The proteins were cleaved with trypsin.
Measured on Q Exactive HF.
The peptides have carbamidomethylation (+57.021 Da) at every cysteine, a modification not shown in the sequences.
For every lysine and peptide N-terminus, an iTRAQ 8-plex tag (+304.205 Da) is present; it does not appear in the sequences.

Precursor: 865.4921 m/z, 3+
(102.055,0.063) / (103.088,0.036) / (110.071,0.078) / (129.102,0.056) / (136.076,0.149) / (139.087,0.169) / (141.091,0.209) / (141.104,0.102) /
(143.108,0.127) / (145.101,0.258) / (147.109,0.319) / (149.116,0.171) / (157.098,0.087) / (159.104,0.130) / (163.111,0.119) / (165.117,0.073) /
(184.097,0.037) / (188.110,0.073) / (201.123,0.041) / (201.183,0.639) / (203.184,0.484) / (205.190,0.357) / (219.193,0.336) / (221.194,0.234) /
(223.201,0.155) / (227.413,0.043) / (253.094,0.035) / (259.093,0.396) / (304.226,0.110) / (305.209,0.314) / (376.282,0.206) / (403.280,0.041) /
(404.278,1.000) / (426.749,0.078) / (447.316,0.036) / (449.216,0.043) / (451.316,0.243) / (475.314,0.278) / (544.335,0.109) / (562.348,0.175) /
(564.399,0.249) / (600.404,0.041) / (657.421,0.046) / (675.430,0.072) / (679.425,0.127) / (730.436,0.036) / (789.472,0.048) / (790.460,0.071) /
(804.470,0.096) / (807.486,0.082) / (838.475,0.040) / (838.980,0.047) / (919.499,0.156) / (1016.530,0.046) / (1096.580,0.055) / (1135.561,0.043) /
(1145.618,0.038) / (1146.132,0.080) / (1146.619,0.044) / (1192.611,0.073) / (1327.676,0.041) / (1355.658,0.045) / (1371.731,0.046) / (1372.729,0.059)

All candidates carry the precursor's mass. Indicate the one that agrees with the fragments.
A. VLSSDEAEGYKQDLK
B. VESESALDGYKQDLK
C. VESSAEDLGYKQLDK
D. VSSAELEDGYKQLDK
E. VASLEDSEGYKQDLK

E, sequence VASLEDSEGYKQDLK. Count of matched b and y ions: 9 for A, 9 for B, 8 for C, 8 for D and 14 for E.

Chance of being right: 90%
Marked peaks: b1 404.278, tag ion 305.209, b2 475.314, y2 564.399, y1 451.316, a1 376.282, b3 562.348, b6 919.499, immonium Y 136.076, y3 679.425, b3-H2O 544.335, b5 804.470, y4 807.486, b4 675.430, y4-NH3 790.460, immonium E 102.055, y4-H2O 789.472, y9++ isotope 838.980, b4-H2O 657.421, b10 1355.658, b8 1135.561, y9++ 838.475, a2 447.316, y7++ 730.436